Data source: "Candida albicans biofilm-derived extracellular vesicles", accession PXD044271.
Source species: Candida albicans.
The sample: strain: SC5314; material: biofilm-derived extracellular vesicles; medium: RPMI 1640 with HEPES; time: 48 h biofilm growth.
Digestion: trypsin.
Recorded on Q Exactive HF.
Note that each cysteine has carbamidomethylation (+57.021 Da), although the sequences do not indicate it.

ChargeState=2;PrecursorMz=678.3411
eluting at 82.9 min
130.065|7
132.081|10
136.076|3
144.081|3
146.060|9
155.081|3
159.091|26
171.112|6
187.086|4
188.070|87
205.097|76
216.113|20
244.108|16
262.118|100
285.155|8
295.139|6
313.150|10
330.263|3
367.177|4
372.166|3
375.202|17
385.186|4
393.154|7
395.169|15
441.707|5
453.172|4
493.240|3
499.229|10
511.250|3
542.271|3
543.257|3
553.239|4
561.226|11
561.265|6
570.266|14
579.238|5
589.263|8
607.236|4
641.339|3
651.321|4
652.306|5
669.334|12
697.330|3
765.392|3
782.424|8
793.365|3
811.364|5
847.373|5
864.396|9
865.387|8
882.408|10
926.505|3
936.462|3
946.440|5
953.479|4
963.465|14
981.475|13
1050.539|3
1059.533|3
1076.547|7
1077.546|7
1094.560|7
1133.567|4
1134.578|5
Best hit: GPGTPTWNAVLGW
Confidence: 99%
Mods: none; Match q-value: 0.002; Species: Candida albicans; Residues whose order the peaks leave open: G1-P2, G3-T4, P5-T6
Annotated peaks: b2 at 155.081; immonium W at 159.091; int AV at 171.112; y1-H2O at 187.086; y1 at 205.097; y2-H2O at 244.108; y2 at 262.118; a4 at 285.155; b4-H2O at 295.139; b4 at 313.150; int PTW-H2O at 367.177; int WNA at 372.166; y3 at 375.202; int PTW at 385.186; b6-H2O at 493.240; int PTWN at 499.229; b6 at 511.250; int PTWNA at 570.266; prec-H2O++ at 669.334; b7 at 697.330; b8-H2O at 793.365; b8 at 811.364; b9-H2O at 864.396; b9-NH3 at 865.387; b9 at 882.408; a10 at 953.479; b10-H2O at 963.465; b10 at 981.475; b11-H2O at 1076.547; b11-H2O M+1 at 1077.546; b11 at 1094.560; b12-H2O at 1133.567; b12-H2O M+1 at 1134.578